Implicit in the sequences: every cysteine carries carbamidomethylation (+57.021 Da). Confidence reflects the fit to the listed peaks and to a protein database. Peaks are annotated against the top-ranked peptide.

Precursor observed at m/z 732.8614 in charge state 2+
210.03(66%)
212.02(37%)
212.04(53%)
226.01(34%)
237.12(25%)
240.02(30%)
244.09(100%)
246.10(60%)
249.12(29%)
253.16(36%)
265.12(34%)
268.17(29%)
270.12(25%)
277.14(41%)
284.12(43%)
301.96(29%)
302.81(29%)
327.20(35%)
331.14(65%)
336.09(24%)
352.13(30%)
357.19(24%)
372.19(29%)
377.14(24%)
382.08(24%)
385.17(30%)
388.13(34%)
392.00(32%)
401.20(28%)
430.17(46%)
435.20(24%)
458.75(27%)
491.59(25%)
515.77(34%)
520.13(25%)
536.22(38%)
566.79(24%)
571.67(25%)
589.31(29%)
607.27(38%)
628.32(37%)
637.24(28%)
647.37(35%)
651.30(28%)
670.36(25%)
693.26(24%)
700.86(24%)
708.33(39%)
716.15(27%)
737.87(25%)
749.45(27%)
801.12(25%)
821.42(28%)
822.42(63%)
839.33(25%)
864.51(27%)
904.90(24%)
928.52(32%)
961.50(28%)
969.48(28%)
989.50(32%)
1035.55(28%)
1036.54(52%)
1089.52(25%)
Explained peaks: 708.33 [y6+]; 821.42 [y7+ +L]; 1035.55 [y9+ +TI]; 244.09 [b2+ +NE]; 430.17 [b3+ +W]; 357.19 [y3-H2O+]; 458.75 [y8-H2O++]
Best hit: NEWTILGEFEAR
Posterior probability: 90%
Modifications: none
Calculated monoisotopic mass: 1463.7045 Da
Precursor error: +2.6 ppm
Intensity explained: 14%
Bonds covered: 4 of 11
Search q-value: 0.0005
Protein's organism: Saccharomyces cerevisiae

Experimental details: Biological source: Saccharomyces cerevisiae. Sample details: material: mitochondria. Peptides were produced with trypsin as the protease. Acquired on impact II. Multiply charged fragments may be listed at their singly charged m/z, since the data were charge-deconvoluted.